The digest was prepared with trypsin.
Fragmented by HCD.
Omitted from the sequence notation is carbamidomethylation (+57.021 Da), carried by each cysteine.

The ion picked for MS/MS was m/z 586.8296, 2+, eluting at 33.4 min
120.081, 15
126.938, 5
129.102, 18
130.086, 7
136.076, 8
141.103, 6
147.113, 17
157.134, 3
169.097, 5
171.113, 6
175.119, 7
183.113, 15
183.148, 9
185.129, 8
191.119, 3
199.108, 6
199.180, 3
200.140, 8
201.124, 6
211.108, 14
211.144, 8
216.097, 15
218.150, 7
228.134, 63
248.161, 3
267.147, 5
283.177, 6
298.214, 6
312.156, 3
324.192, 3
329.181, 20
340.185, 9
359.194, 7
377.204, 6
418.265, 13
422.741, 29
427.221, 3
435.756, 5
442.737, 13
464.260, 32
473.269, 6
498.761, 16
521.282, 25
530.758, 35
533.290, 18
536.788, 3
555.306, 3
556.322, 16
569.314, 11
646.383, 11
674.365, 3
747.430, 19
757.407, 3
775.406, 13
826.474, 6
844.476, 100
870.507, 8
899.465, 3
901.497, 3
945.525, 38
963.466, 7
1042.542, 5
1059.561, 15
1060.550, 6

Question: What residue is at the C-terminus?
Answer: Lysine [K].

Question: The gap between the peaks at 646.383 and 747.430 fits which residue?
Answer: The separation is 101.047, consistent with threonine (T) at residue mass 101.048.

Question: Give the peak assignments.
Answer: 147.113 y1; 218.150 y2; 418.265 y4; 533.290 y5; 267.147 y5++; 646.383 y6; 747.430 y7; 844.476 y8; 422.741 y8++; 945.525 y9; 473.269 y9++; 1059.561 y10; 228.134 b2; 329.181 b3; 129.102 y1-H2O; 130.086 y1-NH3; 201.124 y2-NH3; 826.474 y8-H2O; 464.260 y9-H2O++; 1042.542 y10-NH3; 521.282 y10-H2O++; 211.108 b2-NH3; 312.156 b3-NH3; 200.140 a2; 157.134 internal LA-CO; 171.113 internal TP-CO; 185.129 internal LA; 199.108 internal TP; 216.097 internal NT; 427.221 internal PTID

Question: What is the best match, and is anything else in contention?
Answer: INTPTIDSLAK [99%]

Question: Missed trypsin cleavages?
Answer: None.

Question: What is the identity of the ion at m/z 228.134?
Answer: m/z 228.134, ion b2, the first 2 residues (IN), charge 1+.

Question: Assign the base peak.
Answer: m/z 844.476 is labelled y8, which refers to the last 8 residues (PTIDSLAK), charge 1+.